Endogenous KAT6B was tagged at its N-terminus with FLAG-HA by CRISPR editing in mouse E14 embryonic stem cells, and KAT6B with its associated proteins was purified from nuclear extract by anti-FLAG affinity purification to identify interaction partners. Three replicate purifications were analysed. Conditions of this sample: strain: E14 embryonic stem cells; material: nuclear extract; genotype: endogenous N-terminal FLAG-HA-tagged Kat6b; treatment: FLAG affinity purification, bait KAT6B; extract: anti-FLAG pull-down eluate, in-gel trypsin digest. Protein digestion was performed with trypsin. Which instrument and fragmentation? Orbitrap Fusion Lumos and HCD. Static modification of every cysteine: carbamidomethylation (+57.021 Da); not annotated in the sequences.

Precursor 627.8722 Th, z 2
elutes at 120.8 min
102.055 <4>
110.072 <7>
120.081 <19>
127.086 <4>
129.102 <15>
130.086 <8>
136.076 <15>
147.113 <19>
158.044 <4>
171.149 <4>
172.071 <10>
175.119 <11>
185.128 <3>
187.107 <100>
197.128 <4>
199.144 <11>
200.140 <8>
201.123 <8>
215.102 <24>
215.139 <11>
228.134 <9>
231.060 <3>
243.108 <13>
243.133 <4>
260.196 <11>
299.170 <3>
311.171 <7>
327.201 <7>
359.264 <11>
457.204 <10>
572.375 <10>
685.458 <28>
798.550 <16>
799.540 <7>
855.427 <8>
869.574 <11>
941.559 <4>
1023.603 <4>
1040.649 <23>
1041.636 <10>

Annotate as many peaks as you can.
129.102 (y1-H2O); 130.086 (y1-NH3); 147.113 (y1); 171.149 (VV-CO internal); 172.071 (GN internal); 185.128 (AL internal); 187.107 (a2); 199.144 (VV internal); 200.140 (LN-CO internal); 215.102 (b2); 228.134 (LN internal); 243.108 (GNA internal); 260.196 (y2); 299.170 (NAL internal); 327.201 (LNV internal); 359.264 (y3); 457.204 (b5); 572.375 (y5); 685.458 (y6); 798.550 (y7); 869.574 (y8); 1040.649 (y10)

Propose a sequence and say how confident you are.
DVGNALLNVVLK (99%)

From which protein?
Mediator of RNA polymerase II transcription subunit 23 (Med23, Q80YQ2), residues 1121 to 1132.